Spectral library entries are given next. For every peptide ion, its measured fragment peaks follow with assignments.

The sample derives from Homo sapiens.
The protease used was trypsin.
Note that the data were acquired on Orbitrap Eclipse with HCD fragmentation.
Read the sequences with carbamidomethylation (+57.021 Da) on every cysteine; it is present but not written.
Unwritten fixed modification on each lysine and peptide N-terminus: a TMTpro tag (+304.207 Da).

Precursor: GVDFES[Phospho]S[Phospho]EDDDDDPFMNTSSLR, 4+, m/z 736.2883
mass=576.330, height=1000 (b3) | mass=181.618, height=985 | mass=181.611, height=622 | mass=677.355, height=537 (y6) | mass=120.080, height=413 (imm F) |
mass=809.397, height=392 | mass=808.396, height=342 (y7) | mass=723.398, height=326 (b4) | mass=852.439, height=326 (b5) | mass=461.303, height=323 (b2) |
mass=462.265, height=281 (y4) | mass=217.133, height=219 | mass=175.118, height=217 (y1) | mass=618.281, height=214 | mass=563.313, height=198 (y5) |
mass=495.746, height=191 | mass=362.234, height=167 (b1) | mass=956.469, height=158 (y8 iso1) | mass=141.843, height=149 | mass=955.463, height=144 (y8) |
mass=160.808, height=140 | mass=268.091, height=139 | mass=119.264, height=138 | mass=112.897, height=130 | mass=715.297, height=129 |
mass=1052.515, height=127 (y9) | mass=112.903, height=127 | mass=112.889, height=124 | mass=119.260, height=124 | mass=150.913, height=120 |
mass=617.781, height=118 | mass=185.055, height=118 | mass=211.870, height=117 | mass=185.091, height=117 | mass=733.309, height=116 |
mass=848.331, height=116 | mass=171.665, height=115 | mass=141.846, height=115 | mass=245.128, height=113 | mass=782.312, height=111 |
mass=150.946, height=111 | mass=675.795, height=111 | mass=150.846, height=110 | mass=119.191, height=110 | mass=498.144, height=109 |
mass=112.882, height=107 | mass=183.753, height=106 | mass=183.777, height=104 | mass=112.839, height=104 | mass=119.194, height=104 |
mass=119.218, height=103 | mass=119.245, height=101 | mass=141.885, height=100 | mass=171.733, height=100 | mass=839.831, height=100 |
mass=160.730, height=100 | mass=228.624, height=100 | mass=197.154, height=98 | mass=119.242, height=98 | mass=141.982, height=98 |
mass=119.285, height=97 | mass=119.181, height=97 | mass=183.662, height=96 | mass=183.703, height=96
Confidence in the match: firm, 99%

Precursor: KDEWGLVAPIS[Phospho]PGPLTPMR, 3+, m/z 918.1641
mass=868.467, height=1000 (y8) | mass=669.387, height=840 (b6²⁺) | mass=612.845, height=812 (b5²⁺) | mass=1147.624, height=711 (y11-H3PO4) | mass=885.500, height=501 (p-H3PO4³⁺) |
mass=655.389, height=454 | mass=718.921, height=429 (b7²⁺) | mass=1218.661, height=390 (y12-H3PO4) | mass=1250.188, height=379 | mass=754.439, height=349 (b8²⁺) |
mass=181.614, height=305 | mass=1019.554, height=256 | mass=403.210, height=219 (y3) | mass=426.774, height=219 (b2²⁺) | mass=491.295, height=210 (b3²⁺) |
mass=1165.634, height=204 | mass=1247.181, height=194 | mass=714.394, height=190 (y6) | mass=1249.185, height=173 | mass=639.375, height=169 |
mass=230.169, height=166 | mass=305.213, height=151 (cleaved tag) | mass=418.297, height=148 | mass=386.184, height=141 (y3-NH3) | mass=1317.728, height=137 (y13-H3PO4) |
mass=937.489, height=135 (y9-H3PO4) | mass=451.318, height=130 | mass=983.561, height=126 | mass=175.118, height=126 (y1) | mass=584.334, height=124 (b4²⁺) |
mass=570.336, height=121 | mass=183.148, height=119 | mass=504.258, height=116 (y4) | mass=771.415, height=109 (y7) | mass=1050.572, height=109 (y10-H3PO4) |
mass=1487.836, height=108 (y15-H3PO4) | mass=891.505, height=102 | mass=1224.682, height=101 (b5) | mass=704.924, height=101 | mass=1337.768, height=95 (b6) |
mass=1246.681, height=88 | mass=1259.197, height=84 | mass=120.080, height=80 | mass=824.443, height=79 | mass=962.042, height=79 |
mass=1436.833, height=75 (b7) | mass=1182.649, height=73 | mass=1507.870, height=70 (b8) | mass=1019.054, height=69 | mass=1069.567, height=68 |
mass=1130.601, height=67 | mass=477.298, height=66 | mass=357.700, height=66 (y6²⁺) | mass=879.827, height=66 | mass=1281.717, height=66 |
mass=574.316, height=65 (y11-H3PO4²⁺) | mass=1154.656, height=63 | mass=1673.916, height=63 (y16-H3PO4) | mass=1352.750, height=63 | mass=852.540, height=62 (b2) |
mass=1236.677, height=62 | mass=1213.164, height=62 | mass=434.237, height=62 | mass=668.887, height=62
Confidence in the match: firm, 99%

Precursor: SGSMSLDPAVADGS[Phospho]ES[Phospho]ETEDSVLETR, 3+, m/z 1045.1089
mass=982.481, height=1000 (b7) | mass=276.166, height=448 (y2) | mass=754.371, height=375 (b5) | mass=518.292, height=365 (y4) | mass=704.392, height=343 (y6) |
mass=667.339, height=285 (b4) | mass=169.097, height=224 (int. PA) | mass=536.299, height=212 (b3) | mass=405.208, height=194 (y3) | mass=1049.507, height=175 (y9) |
mass=736.360, height=171 (b5-H2O) | mass=867.455, height=165 (b6) | mass=175.118, height=162 (y1) | mass=181.613, height=155 | mass=1150.569, height=153 (b9) |
mass=819.418, height=149 (y7) | mass=141.102, height=123 (int. PA-CO) | mass=948.460, height=121 (y8) | mass=268.165, height=113 (int. PAV) | mass=284.123, height=112 (int. DPA) |
mass=1503.658, height=104 | mass=1247.572, height=100 (y11-H3PO4) | mass=617.360, height=96 (y5) | mass=392.246, height=96 (b1) | mass=1689.719, height=87 |
mass=1502.656, height=80 | mass=540.271, height=80 | mass=368.684, height=76 | mass=259.139, height=72 (y2-NH3) | mass=964.470, height=69 (b7-H2O) |
mass=213.086, height=68 (int. DP) | mass=377.689, height=67 | mass=138.055, height=62 | mass=639.344, height=62 (a4) | mass=849.445, height=61 (b6-H2O) |
mass=316.150, height=61 (int. SLD) | mass=1618.682, height=60 | mass=1249.638, height=59 (b10) | mass=449.267, height=59 (b2) | mass=425.226, height=57 |
mass=454.229, height=56 (int. PAVAD) | mass=1178.548, height=55 (y10) | mass=981.477, height=55 | mass=482.740, height=55 | mass=158.092, height=55 (y1-NH3) |
mass=181.619, height=54 | mass=1617.682, height=52 | mass=726.376, height=51 (a5) | mass=1688.715, height=50 | mass=839.458, height=49 (a6) |
mass=451.320, height=46 | mass=185.091, height=44 (int. DP-CO) | mass=305.214, height=43 (cleaved tag) | mass=201.123, height=42 (int. SL) | mass=199.071, height=41 |
mass=116.070, height=40 | mass=663.398, height=40 | mass=508.305, height=37 (a3) | mass=548.372, height=37 | mass=791.412, height=36 |
mass=387.198, height=35 (y3-H2O) | mass=755.894, height=34 | mass=339.202, height=33 (int. PAVA) | mass=1229.558, height=33
Confidence in the match: firm, 99%

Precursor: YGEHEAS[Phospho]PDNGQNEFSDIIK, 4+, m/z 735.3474
mass=451.319, height=1000 (y1) | mass=564.403, height=830 (y2) | mass=120.080, height=258 (imm F) | mass=530.754, height=257 (b7-H3PO4²⁺) | mass=415.248, height=225 |
mass=1060.499, height=182 (b7-H3PO4) | mass=654.342, height=167 (b3) | mass=621.328, height=156 | mass=920.442, height=133 (b5) | mass=791.400, height=131 (b4) |
mass=693.815, height=126 (b10-H3PO4²⁺) | mass=829.490, height=119 | mass=460.725, height=116 (b5²⁺) | mass=552.367, height=116 | mass=636.794, height=110 (b9-H3PO4²⁺) |
mass=843.876, height=109 (b13-H3PO4²⁺ iso1) | mass=396.203, height=107 (b4²⁺) | mass=305.214, height=102 (cleaved tag) | mass=879.545, height=96 (y5) | mass=786.355, height=95 (b12-H3PO4²⁺) |
mass=230.170, height=91 | mass=244.092, height=91 (int. NE) | mass=771.315, height=91 (b11²⁺) | mass=908.398, height=90 (b14-H3PO4²⁺ iso1) | mass=722.326, height=88 (b11-H3PO4²⁺) |
mass=991.478, height=87 (b6) | mass=667.394, height=84 | mass=685.783, height=83 (b9²⁺) | mass=226.082, height=83 (int. NE-H2O) | mass=677.487, height=77 (y3) |
mass=703.002, height=76 | mass=957.386, height=73 | mass=742.803, height=71 (b10²⁺) | mass=835.352, height=71 (b12²⁺) | mass=148.835, height=70 |
mass=907.897, height=63 (b14-H3PO4²⁺) | mass=136.075, height=62 (imm Y) | mass=496.243, height=62 (b6²⁺) | mass=556.806, height=62 | mass=892.865, height=61 |
mass=899.885, height=58 | mass=843.374, height=57 (b13-H3PO4²⁺) | mass=110.071, height=57 (imm H) | mass=777.844, height=54 | mass=638.594, height=52 |
mass=1073.953, height=52 | mass=181.612, height=52 | mass=388.287, height=51 | mass=731.340, height=49 | mass=148.840, height=47 |
mass=730.840, height=46 (p-H2O⁴⁺) | mass=148.830, height=46 | mass=834.866, height=46 | mass=413.166, height=46 | mass=468.277, height=44 (b1) |
mass=199.070, height=44 | mass=201.123, height=44 | mass=401.251, height=43 | mass=796.435, height=41 | mass=704.866, height=40 |
mass=332.123, height=40 | mass=531.382, height=40 | mass=314.672, height=40 | mass=418.298, height=39
Confidence in the match: firm, 99%

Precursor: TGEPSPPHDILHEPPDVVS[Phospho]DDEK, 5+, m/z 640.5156
mass=592.326, height=1000 (b3) | mass=451.319, height=956 (y1) | mass=841.388, height=361 | mass=776.410, height=342 (b5) | mass=310.139, height=329 (int. PPD) |
mass=611.804, height=265 (b9²⁺) | mass=463.283, height=247 (b2) | mass=939.466, height=243 | mass=693.856, height=234 (y10-H3PO4²⁺) | mass=580.362, height=213 (y2) |
mass=807.350, height=186 | mass=857.938, height=179 (b13²⁺) | mass=598.388, height=177 | mass=668.346, height=175 (b10²⁺) | mass=110.071, height=170 (imm H) |
mass=564.331, height=164 (a3) | mass=758.399, height=164 (b5-H2O) | mass=712.346, height=158 | mass=724.888, height=158 (b11²⁺) | mass=305.214, height=155 (cleaved tag) |
mass=624.803, height=153 | mass=997.478, height=147 | mass=562.352, height=143 (y2-H2O) | mass=447.198, height=125 (int. PPHD) | mass=157.097, height=124 (int. PS-CO) |
mass=406.261, height=118 (b1) | mass=381.212, height=114 | mass=842.413, height=114 | mass=684.851, height=107 | mass=213.086, height=106 (int. PD) |
mass=695.389, height=105 (y3) | mass=673.365, height=104 (int. PPHDIL) | mass=409.207, height=103 (int. PPDV) | mass=470.237, height=99 | mass=675.339, height=97 (b16³⁺) |
mass=518.763, height=96 | mass=810.423, height=93 (y4) | mass=748.415, height=92 (a5) | mass=281.679, height=85 (y2-H2O²⁺) | mass=181.617, height=82 |
mass=583.304, height=81 | mass=907.432, height=79 | mass=793.417, height=78 (b12²⁺) | mass=813.394, height=77 | mass=692.323, height=76 |
mass=230.170, height=76 | mass=277.666, height=76 | mass=388.287, height=71 | mass=602.799, height=71 (b9-H2O²⁺) | mass=560.282, height=67 (int. PPHDI) |
mass=284.123, height=65 (int. GEP) | mass=405.715, height=65 (y4²⁺) | mass=978.504, height=65 (y6-H3PO4) | mass=739.383, height=64 | mass=399.150, height=63 |
mass=450.317, height=63 | mass=167.081, height=63 (int. PS-H2O) | mass=235.118, height=62 (int. PH) | mass=420.241, height=61 | mass=591.323, height=58 |
mass=185.091, height=53 (int. PS) | mass=779.420, height=52 | mass=410.693, height=52 | mass=350.145, height=51 (int. PHD)
Confidence in the match: firm, 99%

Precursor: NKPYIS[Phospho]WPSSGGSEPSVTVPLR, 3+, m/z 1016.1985
mass=1470.757, height=1000 | mass=868.522, height=941 (y8) | mass=726.937, height=810 | mass=984.207, height=749 | mass=181.617, height=719 |
mass=726.436, height=570 | mass=385.255, height=545 (y3) | mass=1469.755, height=486 (y15) | mass=647.894, height=448 (b6-H3PO4²⁺ iso1) | mass=647.394, height=431 (b6-H3PO4²⁺) |
mass=426.283, height=424 (b2²⁺) | mass=305.213, height=419 (cleaved tag) | mass=740.934, height=406 (b7-H3PO4²⁺ iso1) | mass=556.842, height=399 (b4²⁺ iso1) | mass=556.340, height=387 (b4²⁺) |
mass=419.257, height=375 (b1) | mass=230.169, height=341 | mass=368.228, height=315 (y3-NH3) | mass=740.433, height=289 (b7-H3PO4²⁺) | mass=1286.673, height=278 (y13 iso1) |
mass=120.080, height=278 | mass=1373.706, height=274 (y14 iso1) | mass=388.287, height=272 | mass=175.118, height=264 (y1) | mass=1199.639, height=261 (y12 iso1) |
mass=851.558, height=258 (b2) | mass=412.285, height=257 | mass=613.384, height=254 (b5²⁺ iso1) | mass=542.845, height=254 | mass=181.611, height=217 |
mass=1397.244, height=216 | mass=1372.703, height=214 (y14) | mass=1285.670, height=212 (y13) | mass=542.344, height=194 | mass=436.283, height=186 |
mass=585.370, height=185 (y5) | mass=1198.638, height=185 (y12) | mass=612.883, height=170 (b5²⁺) | mass=696.440, height=156 | mass=598.885, height=149 |
mass=367.196, height=147 | mass=374.236, height=147 | mass=978.204, height=143 | mass=656.399, height=141 | mass=903.955, height=140 |
mass=1142.622, height=140 (y11 iso1) | mass=1656.838, height=137 | mass=1725.860, height=137 | mass=695.435, height=130 | mass=1389.240, height=127 |
mass=746.910, height=123 | mass=1141.616, height=122 (y11) | mass=1111.675, height=122 (b4) | mass=185.091, height=121 | mass=484.323, height=121 (y4) |
mass=1084.595, height=120 (y10) | mass=281.112, height=115 | mass=1452.739, height=115 (y15-NH3) | mass=684.438, height=114 (y6) | mass=823.563, height=113 (a2) |
mass=601.312, height=110 | mass=675.903, height=107 | mass=183.148, height=106 | mass=196.876, height=105
Confidence in the match: firm, 99%